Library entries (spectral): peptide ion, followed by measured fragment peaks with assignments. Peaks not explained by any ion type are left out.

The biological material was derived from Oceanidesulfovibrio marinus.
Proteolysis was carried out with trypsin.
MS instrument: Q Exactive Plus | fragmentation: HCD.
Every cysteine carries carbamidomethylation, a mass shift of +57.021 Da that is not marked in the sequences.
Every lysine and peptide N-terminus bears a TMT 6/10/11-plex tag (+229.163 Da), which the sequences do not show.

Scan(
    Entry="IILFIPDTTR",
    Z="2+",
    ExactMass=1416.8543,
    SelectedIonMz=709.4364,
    ions=[(120.08,18,"immonium F"),(158.09,6,"y1-NH3"),(175.12,49,"y1"),(185.09,6,"internal-PD-CO"),(213.09,9,"internal-PD"),(230.17,80,"tag ion"),(276.17,5,"y2"),(314.13,7,"internal-PDT"),(315.26,40,"a1"),(343.25,83,"b1"),(377.21,100,"y3"),(428.34,7,"a2"),(456.34,51,"b2"),(569.42,40,"b3"),(572.27,18,"y5-NH3"),(589.29,26,"y5"),(700.43,8,"parent-H2O^2"),(702.38,9,"y6"),(716.49,45,"b4"),(829.57,46,"b5"),(849.44,23,"y7"),(962.53,25,"y8"),(1041.65,19,"b7"),(1075.61,43,"y9")]
)
How sure: near certain

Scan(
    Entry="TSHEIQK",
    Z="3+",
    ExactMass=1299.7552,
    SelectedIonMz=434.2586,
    ions=[(101.07,7,"immonium Q"),(102.06,33,"immonium E"),(110.07,36,"immonium H"),(230.17,33,"tag ion"),(244.16,5,"y2-NH3^2"),(269.15,8,"b3-H2O^2"),(278.16,80,"b3^2"),(342.68,100,"b4^2"),(376.27,60,"y1"),(399.22,18,"b5^2"),(418.25,20,"b2"),(428.26,15,"parent-H2O^3"),(463.25,5,"b6^2"),(486.32,5,"y2-H2O"),(487.31,25,"y2-NH3"),(504.33,76,"y2"),(527.31,11,"a3"),(555.31,38,"b3"),(617.42,34,"y3"),(656.35,5,"a4"),(684.35,23,"b4"),(746.46,7,"y4")]
)
How sure: very likely

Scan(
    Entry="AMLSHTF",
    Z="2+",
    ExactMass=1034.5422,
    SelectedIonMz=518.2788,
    ions=[(110.07,100,"immonium H"),(166.09,8,"y1"),(230.17,31,"tag ion"),(267.13,14,"y2"),(376.21,13,"b5-H2O^2"),(385.21,20,"b5^2"),(386.18,8,"y3-H2O"),(426.73,10,"b6-H2O^2"),(432.25,11,"b2"),(435.74,32,"b6^2"),(509.27,42,"parent-H2O^2"),(545.33,21,"b3"),(604.37,4,"a4"),(614.35,14,"b4-H2O"),(632.36,60,"b4")]
)
How sure: very likely

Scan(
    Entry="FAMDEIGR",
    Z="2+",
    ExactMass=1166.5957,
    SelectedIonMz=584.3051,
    ions=[(102.06,16,"immonium E"),(112.09,12,"immonium R-NH3"),(120.08,29,"immonium F"),(158.09,21,"y1-NH3"),(175.12,92,"y1"),(215.11,22,"y2-NH3"),(230.17,100,"tag ion"),(345.22,40,"y3"),(377.24,14,"b1"),(448.28,13,"b2"),(474.27,54,"y4"),(579.32,20,"b3"),(694.34,57,"b4"),(791.37,12,"y7"),(823.38,43,"b5")]
)
How sure: near certain

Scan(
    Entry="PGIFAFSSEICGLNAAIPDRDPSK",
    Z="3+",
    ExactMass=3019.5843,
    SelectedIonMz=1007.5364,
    ions=[(120.08,9,"immonium F"),(230.17,63,"tag ion"),(376.28,27,"y1"),(384.25,6,"b2"),(416.25,38,"y5^2"),(469.33,8,"a3"),(497.33,24,"b3"),(522.29,15,"y7^2"),(560.36,100,"y3"),(644.40,15,"b4"),(715.44,12,"b5"),(763.42,8,"y12^2"),(791.94,7,"y13^2"),(862.50,8,"b6"),(928.50,8,"y15^2"),(1001.53,9,"parent-H2O^3"),(1043.57,23,"y7"),(1165.61,9,"b9"),(1231.12,42,"b21^2"),(1262.64,14,"y21^2"),(1278.70,7,"b10")]
)
How sure: near certain